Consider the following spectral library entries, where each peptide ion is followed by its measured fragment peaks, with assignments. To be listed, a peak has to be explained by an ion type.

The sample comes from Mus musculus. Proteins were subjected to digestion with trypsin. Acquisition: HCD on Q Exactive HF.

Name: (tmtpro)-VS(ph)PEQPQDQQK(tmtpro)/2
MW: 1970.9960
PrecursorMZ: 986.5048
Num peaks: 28
226.119 8 internal-QP
305.215 42 whole tag
341.146 7 internal-PQD
376.288 33 a1
404.283 39 b1
451.321 51 y1
469.205 5 internal-QPQD
473.305 100 b2-H3PO4
561.369 5 y2-H2O
562.353 11 y2-NH3
570.358 8 b3-H3PO4
579.379 15 y2
597.264 8 internal-PQDQQ
689.428 10 y3-H2O
690.411 20 y3-NH3
699.400 34 b4-H3PO4
707.438 28 y3
797.378 4 b4
822.467 15 y4
827.460 48 b5-H3PO4
937.518 9 precursor-H3PO4^2
1030.549 7 y6-NH3
1047.576 55 y6
1052.573 4 b7-H3PO4
1157.626 4 y7-H2O
1158.610 10 y7-NH3
1167.598 15 b8-H3PO4
1401.730 9 y9
How sure: high

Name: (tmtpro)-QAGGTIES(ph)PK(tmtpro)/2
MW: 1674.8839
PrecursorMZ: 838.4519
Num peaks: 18
305.214 40 whole tag
405.278 14 a1
433.273 60 b1
451.321 71 y1
504.310 18 b2
548.373 100 y2
561.332 13 b3
617.395 9 y3-H3PO4
691.405 6 a5
701.388 9 b5-H2O
719.404 29 b5
746.437 17 y4-H3PO4
789.462 24 precursor-H3PO4^2
814.474 13 b6-H2O
832.485 14 b6
961.527 12 b7
1030.548 22 b8-H3PO4
1145.651 7 y9-H3PO4
How sure: high

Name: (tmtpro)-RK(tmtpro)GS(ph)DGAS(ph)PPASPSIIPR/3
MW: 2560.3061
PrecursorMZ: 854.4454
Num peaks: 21
158.093 6 y1-NH3
175.119 23 y1
255.146 14 y2-NH3
272.172 31 y2
305.215 17 whole tag
353.182 6 internal-PPAS
385.257 6 y3
461.316 6 b1
510.335 12 b4-H3PO4^2
517.803 5 y10^2
567.848 46 b5-H3PO4^2
596.359 7 b6-H3PO4^2
631.878 7 b7-H3PO4^2
682.426 15 y6
769.458 7 y7
840.496 5 y8
937.549 14 y9
1016.590 13 y10-H2O
1034.601 100 y10
1103.622 22 y11-H3PO4
1231.680 30 y13-H3PO4
How sure: high

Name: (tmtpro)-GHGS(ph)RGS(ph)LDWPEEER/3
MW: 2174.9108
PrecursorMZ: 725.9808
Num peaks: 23
157.109 4 y1-H2O
158.093 8 y1-NH3
159.092 5 imm(W)
175.119 42 y1
227.103 9 internal-PE
304.162 56 y2
305.214 12 whole tag
356.146 8 internal-PEE
362.236 7 b1
391.224 5 b5-H3PO4^2
415.194 5 y3-H2O
433.205 19 y3
485.188 4 internal-PEEE
499.296 8 b2
544.237 5 y4-H2O
556.317 4 b3
617.290 6 b9-H3PO4^2
642.272 5 y5-NH3
659.301 31 y5
827.370 11 y6-H2O
828.348 6 y6-NH3
845.380 100 y6
960.403 4 y7
How sure: high

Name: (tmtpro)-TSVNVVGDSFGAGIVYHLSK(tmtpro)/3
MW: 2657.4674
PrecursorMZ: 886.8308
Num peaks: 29
120.081 26 imm(F)
136.076 19 imm(Y)
157.097 10 internal-VG
251.151 19 internal-HL
301.130 25 internal-YH
305.215 44 whole tag
400.198 8 internal-VYH
406.263 12 b1
414.215 9 internal-YHL
451.321 95 y1
475.284 9 b2-H2O
493.295 24 b2
538.353 100 y2
564.369 14 a3
574.353 9 b3-H2O
592.363 21 b3
651.437 50 y3
706.407 94 b4
777.480 11 a5
788.495 36 y4
805.476 81 b5
904.543 65 b6
951.557 15 y5
961.564 9 b7
1050.626 12 y6
1076.594 17 b8
1145.614 12 b9-H2O
1163.620 8 b9
1367.710 8 b11
How sure: high